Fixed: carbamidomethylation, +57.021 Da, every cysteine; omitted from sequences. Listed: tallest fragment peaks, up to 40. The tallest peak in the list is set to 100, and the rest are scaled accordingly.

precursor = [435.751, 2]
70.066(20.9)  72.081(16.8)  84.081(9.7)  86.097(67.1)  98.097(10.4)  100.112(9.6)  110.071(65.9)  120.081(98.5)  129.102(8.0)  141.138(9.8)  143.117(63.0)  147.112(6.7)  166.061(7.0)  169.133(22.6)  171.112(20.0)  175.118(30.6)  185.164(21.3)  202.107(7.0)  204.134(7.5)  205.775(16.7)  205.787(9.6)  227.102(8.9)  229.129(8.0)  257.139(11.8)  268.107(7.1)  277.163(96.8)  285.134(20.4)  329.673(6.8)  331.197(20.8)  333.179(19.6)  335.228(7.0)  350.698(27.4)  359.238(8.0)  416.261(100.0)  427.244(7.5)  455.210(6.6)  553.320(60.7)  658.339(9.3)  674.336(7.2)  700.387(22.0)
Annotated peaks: 175.118 (y1 +R), 359.238 (y3 +LA), 416.261 (y4 +G), 553.320 (y5 +H), 277.163 (y5^2), 700.387 (y6 +F), 350.698 (y6^2), 171.112 (b2 +GL), 229.129 (y2-NH3), 143.117 (a2), 257.139 (internal-FH-CO), 285.134 (internal-FH), 86.097 (imm. L/I), 110.071 (imm. H), 120.081 (imm. F)
Candidate: GLFHGLAR (prob. 0.99)
Modifications: none; Backbone bonds with an ion: 5 of 7; Neutral mass: 869.487 Da

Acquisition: Species sampled: Mus musculus. Heart lysates in RIPA buffer immunoprecipitated with anti-DBT, anti-MCCA or IgG on protein G beads; tryptic peptides analysed label-free by nanoLC C18 on Q Exactive HF, positive ESI, data-dependent acquisition. Experimental condition: genotype: wild type; treatment: IgG control pull-down. Digestion protease: trypsin. MS2 fragmentation method: HCD.